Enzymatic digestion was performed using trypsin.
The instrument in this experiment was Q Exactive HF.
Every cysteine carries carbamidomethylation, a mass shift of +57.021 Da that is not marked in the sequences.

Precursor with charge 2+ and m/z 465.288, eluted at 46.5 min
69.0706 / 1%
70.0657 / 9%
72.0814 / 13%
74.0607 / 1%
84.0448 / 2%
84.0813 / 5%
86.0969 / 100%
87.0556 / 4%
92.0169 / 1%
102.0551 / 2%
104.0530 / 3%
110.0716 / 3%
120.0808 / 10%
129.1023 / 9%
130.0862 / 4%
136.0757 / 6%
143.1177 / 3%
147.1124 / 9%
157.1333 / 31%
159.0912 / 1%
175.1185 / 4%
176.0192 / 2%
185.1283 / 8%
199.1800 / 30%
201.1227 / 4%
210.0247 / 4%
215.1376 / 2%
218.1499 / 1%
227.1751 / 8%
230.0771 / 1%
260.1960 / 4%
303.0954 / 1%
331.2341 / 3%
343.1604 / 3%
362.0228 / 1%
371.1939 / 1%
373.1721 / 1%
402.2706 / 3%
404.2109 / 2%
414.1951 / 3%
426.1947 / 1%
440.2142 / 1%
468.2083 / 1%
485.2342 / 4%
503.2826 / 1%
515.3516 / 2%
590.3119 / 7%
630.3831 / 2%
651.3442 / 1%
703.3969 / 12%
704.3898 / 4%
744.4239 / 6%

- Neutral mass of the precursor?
  Neutral mass = 2 × (m/z − 1.00728) = 928.561 Da.

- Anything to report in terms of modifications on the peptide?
  No modification to report.

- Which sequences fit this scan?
  LIISVDAAK (prob. 99%)

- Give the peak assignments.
  72.08 -> immonium V, 84.08 -> immonium K-NH3, 86.10 -> immonium L/I, 129.10 -> y1-H2O, 130.09 -> y1-NH3, 147.11 -> y1, 199.18 -> a2, 201.12 -> y2-NH3, 218.15 -> y2, 227.18 -> b2, 373.17 -> SVDA internal, 404.21 -> y4, 503.28 -> y5, 590.31 -> y6, 703.40 -> y7
Looks chimeric with: ALNDLAAIK (2+, m/z 464.78): 185.13 -> b2, 260.20 -> y2, 331.23 -> y3, 402.27 -> y4, 414.20 -> b4, 515.35 -> y5, 630.38 -> y6, 744.42 -> y7